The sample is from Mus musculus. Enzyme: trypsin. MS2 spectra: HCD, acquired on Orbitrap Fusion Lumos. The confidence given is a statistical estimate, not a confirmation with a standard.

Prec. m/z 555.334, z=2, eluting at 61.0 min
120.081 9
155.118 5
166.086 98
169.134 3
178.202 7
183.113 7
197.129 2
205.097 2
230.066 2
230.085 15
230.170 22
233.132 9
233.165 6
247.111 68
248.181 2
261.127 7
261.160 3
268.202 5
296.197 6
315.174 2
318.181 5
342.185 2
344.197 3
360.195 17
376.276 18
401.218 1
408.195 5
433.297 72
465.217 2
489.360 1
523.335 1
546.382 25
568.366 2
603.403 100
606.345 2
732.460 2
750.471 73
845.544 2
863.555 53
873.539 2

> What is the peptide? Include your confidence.
#1 VM(+15.99)LFGLGK(+229.16), probability 0.99

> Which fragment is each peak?
376.276 is y(1), 433.297 is y(2), 546.382 is y(3), 603.403 is y(4), 750.471 is y(5), 863.555 is y(6), 247.111 is b(2), 360.195 is b(3), 183.113 is b(2)-CH4SO, 296.197 is b(3)-CH4SO, 342.185 is b(3)-H2O, 523.335 is parent-CH4SO++, 205.097 is int(FG), 233.132 is int(M(+15.99)L-CO), 233.165 is int(LF-CO), 261.127 is int(M(+15.99)L), 261.160 is int(LF), 318.181 is int(LFG), 408.195 is int(M(+15.99)LF), 465.217 is int(M(+15.99)LFG), 120.081 is Imm-F, 230.170 is cleaved tag

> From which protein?
Cytochrome P450 1A2 (Cyp1a2, P00186), residues 446 to 453.

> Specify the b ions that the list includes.
b2 and b3.

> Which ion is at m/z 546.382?
m/z 546.382 is assigned as y(3), that is, the last 3 residues (LGK), charge 1+.